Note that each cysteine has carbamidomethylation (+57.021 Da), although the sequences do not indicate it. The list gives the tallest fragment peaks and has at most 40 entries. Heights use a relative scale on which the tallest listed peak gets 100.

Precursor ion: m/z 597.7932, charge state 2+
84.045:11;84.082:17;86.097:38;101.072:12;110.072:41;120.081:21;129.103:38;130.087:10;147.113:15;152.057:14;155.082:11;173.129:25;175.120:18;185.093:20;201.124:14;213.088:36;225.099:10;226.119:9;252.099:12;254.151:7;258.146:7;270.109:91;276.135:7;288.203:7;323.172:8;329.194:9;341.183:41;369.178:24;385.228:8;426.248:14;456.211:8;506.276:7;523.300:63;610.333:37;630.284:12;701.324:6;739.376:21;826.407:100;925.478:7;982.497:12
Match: DPGVSESPPPGR
Est. probability: 99%
Modifications: none
Error: +3.5 ppm
Matched intensity: 63%
Bond coverage: 9 of 11
Protein: Pro-interleukin-16 (IL16, Q14005)
Location: 916-927
Organism: Homo sapiens
Measured neutral mass: 1193.572 Da
Order not fixed by the main ion series: D1-P2, P10-G11
Assigned peaks:
m/z 826.407: y8+
m/z 270.109: b3+
m/z 523.300: y5+
m/z 341.183: a4+
m/z 610.333: y6+
m/z 213.088: b2+
m/z 369.178: b4+
m/z 739.376: y7+
m/z 185.093: a2+
m/z 175.120: y1+
m/z 426.248: y4+
m/z 982.497: y10+
m/z 252.099: b3-H2O+
m/z 155.082: int(PG)
m/z 84.045: immonium E-H2O
m/z 329.194: y3+
m/z 456.211: b5+
m/z 925.478: y9+
m/z 254.151: int(PGV)
m/z 506.276: y5-NH3+

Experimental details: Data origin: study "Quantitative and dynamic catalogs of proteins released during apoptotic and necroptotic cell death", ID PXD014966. Species sampled: Homo sapiens. Protein digestion was performed with trypsin. Method used for fragmentation: HCD.